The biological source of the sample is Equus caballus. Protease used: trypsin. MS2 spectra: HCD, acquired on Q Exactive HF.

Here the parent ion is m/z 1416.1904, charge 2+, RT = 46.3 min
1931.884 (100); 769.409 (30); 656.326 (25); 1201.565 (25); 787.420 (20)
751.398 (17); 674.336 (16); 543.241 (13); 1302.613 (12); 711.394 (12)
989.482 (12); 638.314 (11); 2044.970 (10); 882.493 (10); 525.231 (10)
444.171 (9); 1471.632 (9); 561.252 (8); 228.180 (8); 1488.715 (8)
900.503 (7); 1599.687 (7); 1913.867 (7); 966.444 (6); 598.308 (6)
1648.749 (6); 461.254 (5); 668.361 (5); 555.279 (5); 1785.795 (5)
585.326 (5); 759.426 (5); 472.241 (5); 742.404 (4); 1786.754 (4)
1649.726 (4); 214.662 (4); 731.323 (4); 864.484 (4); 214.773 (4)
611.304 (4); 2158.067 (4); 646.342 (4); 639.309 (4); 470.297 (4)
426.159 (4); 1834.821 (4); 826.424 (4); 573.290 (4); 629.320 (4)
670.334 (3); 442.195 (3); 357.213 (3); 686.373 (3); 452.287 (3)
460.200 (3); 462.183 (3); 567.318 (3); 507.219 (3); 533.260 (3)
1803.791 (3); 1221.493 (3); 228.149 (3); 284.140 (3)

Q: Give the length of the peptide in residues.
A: 25 residues.

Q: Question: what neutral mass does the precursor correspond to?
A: From (m/z − 1.00728) × 2 we get 2830.366 Da.

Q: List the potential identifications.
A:
  TTDGSVLLIPWC[+57.0215]SVTPDYDLHGAWK (99%)

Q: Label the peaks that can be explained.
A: y4+ at 461.254 | y5+ +H at 598.308 | y6+ +L at 711.394 | y7+ +D at 826.424 | y8+ +Y at 989.482 | y10+ +PD at 1201.565 | y11+ +T at 1302.613 | y13+ +SV at 1488.715 | y14+ +C[+57.0215] at 1648.749 | y15+ +W at 1834.821 | y16+ +P at 1931.884 | y16++ at 966.444 | y17+ +I at 2044.970 | y18+ +L at 2158.067 | b5+ at 462.183 | b6+ +V at 561.252 | b7+ +L at 674.336 | b8+ +L at 787.420 | b9+ +I at 900.503 | y16-H2O+ at 1913.867 | b5-H2O+ at 444.171 | b6-H2O+ at 543.241 | b7-H2O+ at 656.326 | b8-H2O+ at 769.409 | b9-H2O+ at 882.493 | a6+ at 533.260 | a7+ at 646.342 | a8+ at 759.426 | int(PW) at 284.140 | int(GSVL) at 357.213 | int(PWC[+57.0215]SVT) at 731.323

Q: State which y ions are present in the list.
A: y4, y5, y6, y7, y8, y10, y11, y13, y14, y15, y16, y17 and y18.

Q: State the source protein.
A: Fibronectin type-II domain-containing protein (LOC100070087, A0A3Q2HNU3), residues 104 to 128.

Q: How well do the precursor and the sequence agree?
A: Calculated m/z 1416.1891 implies an error of +0.9 ppm.